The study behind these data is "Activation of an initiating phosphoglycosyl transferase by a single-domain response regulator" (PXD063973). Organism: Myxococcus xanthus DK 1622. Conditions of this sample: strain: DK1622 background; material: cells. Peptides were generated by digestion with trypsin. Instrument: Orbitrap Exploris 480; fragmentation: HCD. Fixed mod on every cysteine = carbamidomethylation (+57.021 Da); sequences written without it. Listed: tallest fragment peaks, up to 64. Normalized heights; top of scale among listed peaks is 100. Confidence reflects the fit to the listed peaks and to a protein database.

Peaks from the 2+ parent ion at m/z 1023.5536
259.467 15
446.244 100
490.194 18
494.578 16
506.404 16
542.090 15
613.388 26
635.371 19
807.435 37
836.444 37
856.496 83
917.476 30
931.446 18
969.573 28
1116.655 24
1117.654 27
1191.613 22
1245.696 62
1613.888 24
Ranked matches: {"IVYGPGDVEFLPSLLPMAK": 0.90}
Molecular formula: C97H152N20O26S; Theoretical neutral mass: 2045.0907 Da; Precursor error: +0.9 ppm; Share of listed intensity explained: 67%; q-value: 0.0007; Protein: Oxidoreductase, short chain dehydrogenase/reductase family (MXAN_3746, Q1D5Z5); Location: 164-182; Measured neutral mass: 2045.093 Da; Termini: one end was not made by the enzyme
Marked peaks:
259.467 15 ?
446.244 100 y4
490.194 18 ?
494.578 16 ?
506.404 16 ?
542.090 15 ?
613.388 26 ?
635.371 19 ?
807.435 37 y15++
836.444 37 ?
856.496 83 y8
917.476 30 y17++
931.446 18 ?
969.573 28 y9
1116.655 24 y10
1117.654 27 y10 iso1
1191.613 22 ?
1245.696 62 y11
1613.888 24 y15